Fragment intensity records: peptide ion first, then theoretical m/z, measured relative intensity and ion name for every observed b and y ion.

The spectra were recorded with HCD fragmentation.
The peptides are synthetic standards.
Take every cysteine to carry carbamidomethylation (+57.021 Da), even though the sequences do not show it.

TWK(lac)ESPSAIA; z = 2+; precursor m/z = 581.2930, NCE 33
'203.14' '76' <y2>, '288.13' '34' <b2>, '352.67' '13' <b5 2+>, '458.26' '10' <y5>, '488.25' '68' <b3>
'617.29' '65' <b4>, '704.32' '86' <b5>, '888.41' '32' <b7>, '959.45' '100' <b8>

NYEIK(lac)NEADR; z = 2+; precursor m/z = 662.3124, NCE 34
'175.12' '48' <y1>, '278.11' '42' <b2>, '290.15' '8' <y2>, '361.18' '22' <y3>, '402.70' '5' <y6 2+>
'407.16' '48' <b3>, '459.24' '3' <y7 2+>, '490.23' '24' <y4>, '604.27' '51' <y5>, '804.38' '100' <y6>
'917.47' '77' <y7>, '963.44' '3' <b7>, '1046.51' '95' <y8>, '1149.51' '2' <b9>, '1209.57' '2' <y9>

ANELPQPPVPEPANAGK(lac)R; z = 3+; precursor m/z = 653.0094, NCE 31
'175.12' '47' <y1>, '186.09' '39' <b2>, '309.17' '7' <y5 2+>, '315.13' '83' <b3>, '393.22' '57' <y7 2+>
'428.21' '48' <b4>, '432.26' '27' <y3>, '503.29' '20' <y4>, '506.26' '7' <y9 2+>, '604.33' '7' <y11 2+>
'617.34' '27' <y5>, '652.85' '63' <y12 2+>, '688.37' '11' <y6>, '785.43' '100' <y7>, '847.43' '2' <b8>
'914.47' '2' <y8>, '943.49' '2' <y17 2+>, '946.50' '28' <b9>, '1011.52' '58' <y9>, '1110.59' '4' <y10>
'1207.64' '8' <y11>, '1304.70' '3' <y12>

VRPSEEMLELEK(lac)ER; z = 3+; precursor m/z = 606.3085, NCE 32
'175.12' '42' <y1>, '256.18' '17' <b2>, '304.16' '20' <y2>, '373.71' '11' <y5 2+>, '415.20' '23' <b7 2+>
'440.26' '3' <b4>, '471.74' '11' <b8 2+>, '504.28' '70' <y3>, '536.26' '3' <b9 2+>, '560.29' '4' <y8 2+>
'569.30' '15' <b5>, '633.32' '98' <y4>, '698.35' '96' <b6>, '746.40' '67' <y5>, '757.38' '4' <b12 2+>
'829.39' '100' <b7>, '875.45' '90' <y6>, '942.47' '34' <b8>, '988.53' '38' <y7>, '1071.51' '48' <b9>
'1119.57' '3' <y8>, '1313.64' '11' <b11>

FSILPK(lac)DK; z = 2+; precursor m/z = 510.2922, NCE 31
'147.11' '16' <y1>, '235.11' '28' <b2>, '262.14' '7' <y2>, '280.16' '3' <y4 2+>, '336.70' '2' <y5 2+>
'348.19' '15' <b3>, '393.24' '1' <y6 2+>, '462.26' '9' <y3>, '559.31' '100' <y4>, '672.39' '26' <y5>
'785.48' '21' <y6>, '872.51' '21' <y7>, '873.47' '1' <b7>